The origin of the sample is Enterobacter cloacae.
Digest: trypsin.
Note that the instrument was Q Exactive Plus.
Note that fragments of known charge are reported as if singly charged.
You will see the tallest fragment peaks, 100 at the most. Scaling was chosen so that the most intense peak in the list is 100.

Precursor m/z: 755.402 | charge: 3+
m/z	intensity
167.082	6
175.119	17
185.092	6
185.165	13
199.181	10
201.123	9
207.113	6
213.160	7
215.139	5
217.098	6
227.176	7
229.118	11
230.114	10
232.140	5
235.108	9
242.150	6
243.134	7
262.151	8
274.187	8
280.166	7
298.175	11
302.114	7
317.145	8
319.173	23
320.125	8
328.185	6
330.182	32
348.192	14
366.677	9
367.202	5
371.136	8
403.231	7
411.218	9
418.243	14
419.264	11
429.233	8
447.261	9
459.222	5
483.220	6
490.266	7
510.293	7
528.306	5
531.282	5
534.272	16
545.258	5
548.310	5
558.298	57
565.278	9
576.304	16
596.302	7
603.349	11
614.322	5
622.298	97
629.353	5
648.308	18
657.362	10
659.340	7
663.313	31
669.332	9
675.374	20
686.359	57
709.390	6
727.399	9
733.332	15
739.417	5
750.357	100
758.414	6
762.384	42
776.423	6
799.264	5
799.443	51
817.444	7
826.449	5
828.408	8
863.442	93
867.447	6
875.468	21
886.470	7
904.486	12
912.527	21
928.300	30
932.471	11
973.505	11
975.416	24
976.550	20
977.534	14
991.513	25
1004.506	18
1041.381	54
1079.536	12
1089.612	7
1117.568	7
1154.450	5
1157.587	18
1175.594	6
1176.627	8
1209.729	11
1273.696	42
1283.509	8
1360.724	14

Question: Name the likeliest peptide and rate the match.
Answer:
  FSLVEVTQSPSLLLQGM(+15.99)VGSR (prob. 99%)

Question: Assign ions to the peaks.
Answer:
* 167.082 = internal-SP-H2O
* 175.119 = y1+
* 185.092 = internal-SP
* 185.165 = internal-LV-CO
* 199.181 = internal-LL-CO
* 201.123 = internal-SL
* 207.113 = a2+
* 213.160 = internal-LV
* 217.098 = b2-H2O+
* 227.176 = internal-LL
* 229.118 = internal-VE
* 230.114 = internal-TQ
* 235.108 = b2+
* 242.150 = internal-LQ
* 262.151 = y2+
* 280.166 = internal-PSL-H2O
* 298.175 = internal-PSL
* 317.145 = internal-TQS
* 319.173 = y3+
* 328.185 = internal-VEV
* 330.182 = b3-H2O+
* 348.192 = b3+
* 366.677 = y7-H2O++
* 418.243 = y4+
* 419.264 = a4+
* 429.233 = internal-SLVE
* 447.261 = b4+
* 548.310 = a5+
* 558.298 = b5-H2O+
* 565.278 = y5+
* 576.304 = b5+
* 622.298 = y6+
* 657.362 = b6-H2O+
* 675.374 = b6+
* 686.359 = y7-CH4SO+
* 733.332 = y7-NH3+
* 750.357 = y7+
* 758.414 = b7-H2O+
* 776.423 = b7+
* 799.443 = y8-CH4SO+
* 863.442 = y8+
* 886.470 = b8-H2O+
* 904.486 = b8+
* 912.527 = y9-CH4SO+
* 973.505 = b9-H2O+
* 991.513 = b9+
* 1089.612 = y10+
* 1157.587 = b11-H2O+
* 1175.594 = b11+
* 1273.696 = y12+
* 1360.724 = y13+